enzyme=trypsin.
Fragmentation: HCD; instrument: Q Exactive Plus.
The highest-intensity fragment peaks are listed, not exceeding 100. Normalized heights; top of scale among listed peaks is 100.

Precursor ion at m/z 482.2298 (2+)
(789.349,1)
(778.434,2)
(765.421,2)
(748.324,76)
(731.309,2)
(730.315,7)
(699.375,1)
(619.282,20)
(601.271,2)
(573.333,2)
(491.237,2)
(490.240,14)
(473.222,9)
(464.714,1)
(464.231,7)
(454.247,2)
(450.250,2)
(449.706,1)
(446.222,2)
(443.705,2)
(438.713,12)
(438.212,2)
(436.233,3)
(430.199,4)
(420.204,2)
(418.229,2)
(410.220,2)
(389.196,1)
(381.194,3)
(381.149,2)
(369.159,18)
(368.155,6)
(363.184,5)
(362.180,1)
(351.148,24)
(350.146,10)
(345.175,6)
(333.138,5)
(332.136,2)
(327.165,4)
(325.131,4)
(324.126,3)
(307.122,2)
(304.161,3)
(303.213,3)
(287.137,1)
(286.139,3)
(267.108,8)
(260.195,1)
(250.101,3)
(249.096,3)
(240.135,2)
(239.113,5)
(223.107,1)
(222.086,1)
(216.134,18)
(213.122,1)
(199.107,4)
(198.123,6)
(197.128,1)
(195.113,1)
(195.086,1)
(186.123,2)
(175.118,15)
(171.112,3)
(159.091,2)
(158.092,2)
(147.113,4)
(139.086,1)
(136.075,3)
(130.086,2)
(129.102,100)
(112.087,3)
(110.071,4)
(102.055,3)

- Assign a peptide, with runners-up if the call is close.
  SKEEWER (near certain, 99%)

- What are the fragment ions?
    102.055 E immonium
  112.087 R-NH3 immonium
  158.092 y1-NH3
  159.091 W immonium
  175.118 y1
  198.123 b2-H2O
  199.107 b2-NH3
  216.134 b2
  287.137 y2-NH3
  304.161 y2
  327.165 b3-H2O
  345.175 b3
  430.199 y6-NH3(2+)
  438.713 y6(2+)
  473.222 parent-H2O(2+)
  490.240 y3
  601.271 y4-H2O
  619.282 y4
  730.315 y5-H2O
  748.324 y5